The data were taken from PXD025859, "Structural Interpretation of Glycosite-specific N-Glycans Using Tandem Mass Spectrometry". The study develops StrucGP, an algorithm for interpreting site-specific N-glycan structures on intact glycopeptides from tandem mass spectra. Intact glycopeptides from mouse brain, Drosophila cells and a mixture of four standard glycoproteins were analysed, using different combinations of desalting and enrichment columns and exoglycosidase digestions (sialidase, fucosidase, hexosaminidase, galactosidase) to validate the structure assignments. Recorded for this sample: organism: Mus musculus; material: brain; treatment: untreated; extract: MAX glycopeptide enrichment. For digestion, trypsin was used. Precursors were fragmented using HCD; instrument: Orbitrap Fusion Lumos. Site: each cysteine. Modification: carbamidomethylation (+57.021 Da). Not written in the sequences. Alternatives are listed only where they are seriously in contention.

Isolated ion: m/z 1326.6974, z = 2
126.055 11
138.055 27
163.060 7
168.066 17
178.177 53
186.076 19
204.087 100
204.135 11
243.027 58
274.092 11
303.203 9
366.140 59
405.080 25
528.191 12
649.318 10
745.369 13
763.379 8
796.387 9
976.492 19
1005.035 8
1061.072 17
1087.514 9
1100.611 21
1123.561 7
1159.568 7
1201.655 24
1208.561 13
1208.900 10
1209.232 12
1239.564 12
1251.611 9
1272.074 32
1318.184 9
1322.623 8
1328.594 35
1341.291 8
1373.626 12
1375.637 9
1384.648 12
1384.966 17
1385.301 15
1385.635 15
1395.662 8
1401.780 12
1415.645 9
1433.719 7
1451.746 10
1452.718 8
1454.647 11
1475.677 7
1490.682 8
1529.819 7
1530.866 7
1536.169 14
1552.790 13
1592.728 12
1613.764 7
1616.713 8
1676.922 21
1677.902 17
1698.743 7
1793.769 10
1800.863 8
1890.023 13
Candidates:
1) YVWAATAGGVFQSITPVEIDMIVGK (90%)
Monoisotopic mass: 2651.3669 Da; Precursor mass error: +5.0 ppm; Explained intensity: 21%; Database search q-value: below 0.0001
Assigned peaks:
y(2): 204.14
y(3): 303.20
b(7)-18: 745.37
b(7): 763.38
b(10): 976.49
y(10): 1100.61
b(11): 1123.56
y(11): 1201.66
b(12): 1251.61
precursor-17^2: 1318.18
y(13): 1401.78
b(14)-18: 1433.72
b(14): 1451.75
y(14): 1529.82
b(15): 1552.79
y(15): 1676.92
y(18): 1890.02